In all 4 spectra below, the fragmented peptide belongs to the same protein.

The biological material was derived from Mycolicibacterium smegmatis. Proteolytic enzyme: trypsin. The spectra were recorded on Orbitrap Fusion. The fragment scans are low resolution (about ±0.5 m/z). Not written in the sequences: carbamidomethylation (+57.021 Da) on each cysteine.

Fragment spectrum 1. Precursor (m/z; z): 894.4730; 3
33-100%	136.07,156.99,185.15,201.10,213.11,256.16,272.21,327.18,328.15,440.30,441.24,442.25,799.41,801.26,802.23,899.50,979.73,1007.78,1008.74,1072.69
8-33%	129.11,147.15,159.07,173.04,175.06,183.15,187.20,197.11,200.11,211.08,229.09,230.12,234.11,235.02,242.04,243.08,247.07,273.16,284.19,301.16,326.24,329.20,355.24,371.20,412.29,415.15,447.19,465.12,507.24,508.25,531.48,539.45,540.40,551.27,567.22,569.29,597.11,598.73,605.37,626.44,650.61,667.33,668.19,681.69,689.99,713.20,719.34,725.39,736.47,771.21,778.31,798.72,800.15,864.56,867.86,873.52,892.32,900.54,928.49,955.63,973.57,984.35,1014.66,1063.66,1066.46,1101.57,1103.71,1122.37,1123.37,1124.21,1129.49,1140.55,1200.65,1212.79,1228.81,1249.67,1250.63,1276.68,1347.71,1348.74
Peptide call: ALAALVEGPDGSPGVFVSDGFGVVHRK (prob. 99%)
Identified fragments: [(129.11, "y1-H2O"), (147.15, "y1"), (156.99, "a2"), (185.15, "b2"), (256.16, "b3"), (327.18, "b4"), (440.30, "y3 or b5"), (539.45, "b6 or y4"), (551.27, "y10^2+"), (725.39, "b8"), (801.26, "y15^2+"), (899.50, "y8"), (900.54, "y8 isotope"), (1007.78, "y20^2+"), (1014.66, "y9"), (1101.57, "y10"), (1200.65, "y11"), (1347.71, "y12"), (1348.74, "y12 isotope")]

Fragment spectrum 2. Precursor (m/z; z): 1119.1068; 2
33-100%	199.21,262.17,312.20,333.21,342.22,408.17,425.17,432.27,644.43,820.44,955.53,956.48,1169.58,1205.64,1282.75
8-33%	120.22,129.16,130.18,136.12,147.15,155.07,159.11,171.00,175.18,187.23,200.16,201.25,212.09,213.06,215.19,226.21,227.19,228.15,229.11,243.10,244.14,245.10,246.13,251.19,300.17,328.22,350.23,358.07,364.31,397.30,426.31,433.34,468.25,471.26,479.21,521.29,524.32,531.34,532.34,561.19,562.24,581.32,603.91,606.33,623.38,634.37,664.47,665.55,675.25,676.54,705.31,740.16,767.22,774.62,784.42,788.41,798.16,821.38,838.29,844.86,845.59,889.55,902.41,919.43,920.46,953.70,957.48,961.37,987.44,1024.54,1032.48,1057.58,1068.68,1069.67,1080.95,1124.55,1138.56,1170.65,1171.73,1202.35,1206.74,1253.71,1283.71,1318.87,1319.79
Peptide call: LLDEYADVIHLPVDIVVADK (prob. 99%)
Identified fragments: [(129.16, "y1-H2O"), (136.12, "immonium Y"), (147.15, "y1"), (199.21, "a2"), (227.19, "b2"), (244.14, "y2-H2O"), (245.10, "y2-NH3"), (262.17, "y2"), (333.21, "y3"), (342.22, "b3"), (432.27, "y4"), (433.34, "y4 isotope"), (471.26, "b4"), (531.34, "y5"), (606.33, "a5"), (634.37, "b5"), (644.43, "y6"), (705.31, "b6"), (820.44, "b7"), (821.38, "b7 isotope"), (919.43, "b8"), (920.46, "b8 isotope"), (955.53, "y9"), (956.48, "y9 isotope"), (1032.48, "b9"), (1068.68, "y10"), (1069.67, "y10 isotope"), (1169.58, "b10"), (1170.65, "b10 isotope"), (1205.64, "y11"), (1206.74, "y11 isotope"), (1282.75, "b11"), (1283.71, "b11 isotope"), (1318.87, "y12")]

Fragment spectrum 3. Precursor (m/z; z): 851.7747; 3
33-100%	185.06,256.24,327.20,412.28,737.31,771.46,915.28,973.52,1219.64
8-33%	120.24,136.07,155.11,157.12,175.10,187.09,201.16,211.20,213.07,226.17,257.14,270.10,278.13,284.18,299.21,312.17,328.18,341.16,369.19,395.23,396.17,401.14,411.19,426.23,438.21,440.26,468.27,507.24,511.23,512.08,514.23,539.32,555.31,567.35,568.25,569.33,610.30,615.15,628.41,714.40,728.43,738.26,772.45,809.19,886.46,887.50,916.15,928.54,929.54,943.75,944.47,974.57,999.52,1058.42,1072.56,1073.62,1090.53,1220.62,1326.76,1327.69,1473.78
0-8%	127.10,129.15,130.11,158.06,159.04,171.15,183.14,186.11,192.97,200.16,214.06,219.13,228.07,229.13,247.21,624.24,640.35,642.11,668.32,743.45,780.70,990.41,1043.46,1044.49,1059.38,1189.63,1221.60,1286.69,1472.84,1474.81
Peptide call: ALAALVEGPDGSPGVFVSDGFGVVHR (prob. 99%)
Identified fragments: [(157.12, "a2 or y1-H2O"), (175.10, "y1"), (185.06, "b2"), (256.24, "b3"), (284.18, "y5^2+"), (299.21, "a4"), (312.17, "y2"), (327.20, "b4"), (411.19, "y3"), (440.26, "b5"), (539.32, "b6"), (567.35, "y5"), (568.25, "y5 isotope"), (610.30, "y11^2+ or y18^3+"), (668.32, "b7"), (714.40, "y6"), (737.31, "y14^2+"), (771.46, "y7"), (772.45, "y7 isotope"), (780.70, "y15^2+"), (809.19, "y16^2+"), (886.46, "y8"), (915.28, "y18^2+"), (943.75, "y19^2+"), (973.52, "y9"), (974.57, "y9 isotope"), (1072.56, "y10"), (1073.62, "y10 isotope"), (1219.64, "y11"), (1220.62, "y11 isotope"), (1472.84, "y14")]

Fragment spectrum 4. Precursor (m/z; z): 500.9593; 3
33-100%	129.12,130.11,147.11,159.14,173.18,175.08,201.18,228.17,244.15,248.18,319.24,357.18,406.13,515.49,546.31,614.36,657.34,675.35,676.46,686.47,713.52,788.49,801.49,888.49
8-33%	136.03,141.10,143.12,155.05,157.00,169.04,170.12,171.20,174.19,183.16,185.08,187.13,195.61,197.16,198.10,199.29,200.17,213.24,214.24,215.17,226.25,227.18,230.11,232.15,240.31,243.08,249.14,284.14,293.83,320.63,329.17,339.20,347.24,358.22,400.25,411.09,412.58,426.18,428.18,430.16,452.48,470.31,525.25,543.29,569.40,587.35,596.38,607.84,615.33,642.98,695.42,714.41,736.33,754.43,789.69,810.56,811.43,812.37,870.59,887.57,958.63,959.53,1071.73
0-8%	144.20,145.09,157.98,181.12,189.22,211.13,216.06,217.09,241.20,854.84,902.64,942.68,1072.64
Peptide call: VSDKLAVIENLATK (prob. 99%)
Identified fragments: [(129.12, "y1-H2O"), (147.11, "y1"), (159.14, "a2"), (187.13, "b2"), (230.11, "y2-H2O"), (248.18, "y2"), (284.14, "b3-H2O"), (319.24, "y3"), (357.18, "b7^2+"), (430.16, "b4"), (543.29, "b5"), (546.31, "y5"), (596.38, "b6-H2O"), (614.36, "b6"), (615.33, "b6 isotope"), (675.35, "y6"), (676.46, "y6 isotope"), (695.42, "b7-H2O"), (713.52, "b7"), (714.41, "b7 isotope"), (788.49, "y7"), (887.57, "y8"), (958.63, "y9"), (959.53, "y9 isotope"), (1071.73, "y10"), (1072.64, "y10 isotope")]

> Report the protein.
Phosphoglycerate kinase (pgk, A0QWW3).

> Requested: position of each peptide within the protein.
ALAALVEGPDGSPGVFVSDGFGVVHR (141-166), ALAALVEGPDGSPGVFVSDGFGVVHRK (141-167), VSDKLAVIENLATK (213-226), LLDEYADVIHLPVDIVVADK (264-283).

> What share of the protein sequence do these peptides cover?
The peptides include 61 of the 408 residues of the protein (15%).